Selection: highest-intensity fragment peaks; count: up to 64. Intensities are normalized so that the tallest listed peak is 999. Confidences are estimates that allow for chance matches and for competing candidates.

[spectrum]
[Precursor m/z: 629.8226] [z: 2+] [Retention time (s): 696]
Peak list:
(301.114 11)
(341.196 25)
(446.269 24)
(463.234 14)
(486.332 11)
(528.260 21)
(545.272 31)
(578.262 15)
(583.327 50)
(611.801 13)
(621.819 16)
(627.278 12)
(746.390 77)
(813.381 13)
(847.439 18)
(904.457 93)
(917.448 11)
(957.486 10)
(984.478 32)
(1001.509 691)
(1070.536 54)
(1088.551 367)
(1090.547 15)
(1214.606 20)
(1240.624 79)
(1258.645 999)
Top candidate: GLSPGTYHATVR (confident)
Formula: C55H87N17O17; Theoretical neutral mass: 1257.6466 Da; Error: -12.7 ppm; Intensity explained: 75%; Cleavages seen: 6 of 11; Protein match: Superoxide dismutase 1 copper chaperone (PDIGIT_LOCUS13519, A0A9W4UP56); Location: 116-127; Measured neutral mass: 1257.631 Da; Stretches of unproven order: G1-S3, A9-R12
What each peak is:
446.269  y4
583.327  y5
746.390  y6
813.381  b8
847.439  y7
904.457  y8
984.478  y9-NH3
1001.509  y9
1070.536  y10-H2O
1258.645  p

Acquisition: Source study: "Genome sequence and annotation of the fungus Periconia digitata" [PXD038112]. Sample source (organism): Periconia digitata. Sample conditions: strain: Y3 (CNCM I-4278); material: mycelium. Proteolysis: trypsin. The instrument was timsTOF Pro.